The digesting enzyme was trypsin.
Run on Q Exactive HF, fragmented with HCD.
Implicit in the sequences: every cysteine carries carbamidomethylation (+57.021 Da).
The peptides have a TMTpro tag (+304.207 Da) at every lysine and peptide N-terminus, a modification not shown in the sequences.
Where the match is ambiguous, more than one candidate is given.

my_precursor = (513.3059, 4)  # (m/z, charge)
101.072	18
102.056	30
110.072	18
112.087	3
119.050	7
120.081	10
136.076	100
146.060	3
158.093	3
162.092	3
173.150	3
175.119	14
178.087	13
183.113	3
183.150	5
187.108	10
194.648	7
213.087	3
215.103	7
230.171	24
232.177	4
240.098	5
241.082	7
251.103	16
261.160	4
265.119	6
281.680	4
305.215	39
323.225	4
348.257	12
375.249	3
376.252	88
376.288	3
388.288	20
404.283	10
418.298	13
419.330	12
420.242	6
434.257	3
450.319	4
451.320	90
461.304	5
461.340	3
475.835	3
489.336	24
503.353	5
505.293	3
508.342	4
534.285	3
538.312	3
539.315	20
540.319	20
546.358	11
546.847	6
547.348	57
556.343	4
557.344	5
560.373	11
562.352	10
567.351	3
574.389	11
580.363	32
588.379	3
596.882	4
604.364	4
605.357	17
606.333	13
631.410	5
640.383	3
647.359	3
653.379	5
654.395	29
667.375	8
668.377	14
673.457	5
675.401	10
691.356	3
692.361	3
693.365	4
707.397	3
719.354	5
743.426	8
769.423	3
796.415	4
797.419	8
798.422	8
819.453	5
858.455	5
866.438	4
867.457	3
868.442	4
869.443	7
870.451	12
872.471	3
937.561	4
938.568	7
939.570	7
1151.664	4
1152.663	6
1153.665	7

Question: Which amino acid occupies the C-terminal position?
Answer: Residue: lysine (K).

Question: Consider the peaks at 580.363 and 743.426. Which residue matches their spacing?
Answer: The spacing comes out at 163.063. That corresponds to tyrosine (Y), residue mass 163.063.

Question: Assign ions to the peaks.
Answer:
ion	m/z
y1 +K	451.32
y2 +E	580.36
y3 +Y	743.43
y4 +D	858.46
b1 +A	376.25
b2 +I	489.34
b3 +G	546.36
b5^2+ +KD	547.35
b6^2+ +V	596.88
b7^2+ +D	654.40
y2-H2O	562.35
y2-H2O^2+	281.68
a1	348.26
a2	461.34
internal DV-CO	187.11
internal DV	215.10
internal GKD	605.36
imm. E	102.06
imm. Y	136.08
cleaved tag	305.22

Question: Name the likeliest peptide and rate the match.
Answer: AIGKDVDYEK (0.99)

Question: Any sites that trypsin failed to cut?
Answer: No cut occurred after K4, so the count is 1.

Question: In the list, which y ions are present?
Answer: y1, y2, y3 and y4.

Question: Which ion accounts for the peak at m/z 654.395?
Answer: The ion b7^2+ gives the peak at m/z 654.395; it corresponds to the first 7 residues (AIGKDVD), charge 2+.

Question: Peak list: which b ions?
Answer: b1, b2, b3, b5, b6 and b7.